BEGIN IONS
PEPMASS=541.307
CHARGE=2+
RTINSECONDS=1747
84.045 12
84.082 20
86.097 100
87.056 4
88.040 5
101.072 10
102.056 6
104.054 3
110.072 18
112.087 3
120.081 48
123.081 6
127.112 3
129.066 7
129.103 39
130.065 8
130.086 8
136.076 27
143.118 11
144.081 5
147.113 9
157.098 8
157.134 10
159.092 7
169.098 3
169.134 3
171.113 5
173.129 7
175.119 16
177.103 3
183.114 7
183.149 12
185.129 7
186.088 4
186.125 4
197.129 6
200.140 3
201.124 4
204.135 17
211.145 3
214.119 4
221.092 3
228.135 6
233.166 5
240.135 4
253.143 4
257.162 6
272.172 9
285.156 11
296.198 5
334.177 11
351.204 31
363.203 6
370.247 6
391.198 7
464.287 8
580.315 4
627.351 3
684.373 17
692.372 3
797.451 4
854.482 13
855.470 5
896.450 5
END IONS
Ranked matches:
1. AGVGIGYIFGK 0.99
Modifications: none; Formula: C52H80N12O13; Calculated monoisotopic mass: 1080.5968 Da; Share of listed intensity explained: 67%; Bond coverage: 9 of 10; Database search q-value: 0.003; Taxon: Nitrospira moscoviensis; Neutral mass: 1080.599 Da; Termini: one end was not made by the enzyme
Peak assignments:
ion	m/z
imm. L/I	86.097
imm. F	120.081
y1-H2O	129.103
y3	351.204
imm. Y	136.076
imm. K-NH3	84.082
y6	684.373
y2	204.135
y8	854.482
int(GI-CO)	143.118
y3-NH3	334.177
b4	285.156
a2	101.072
y1	147.113
y1-NH3	130.086
y4	464.287
int(GV)	157.098
int(GIGY)	391.198
b2	129.066
b3	228.135
a4	257.162
int(GI)	171.113
int(GVG)	214.119
y7	797.451
y2-H2O	186.125
y5	627.351
a3	200.140
int(GY)	221.092

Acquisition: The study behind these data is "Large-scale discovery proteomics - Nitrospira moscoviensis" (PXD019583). The biological material was derived from Nitrospira moscoviensis. Recorded for this sample: strain: M-1; genome: NZ_CP011801.1; material: cells; medium: NOB mineral salts medium with nitrite; setting: membrane bioreactor, steady state; extract: membrane protein fraction (DDM solubilised). The peptides come from proteins digested with trypsin. Data were collected on Q Exactive.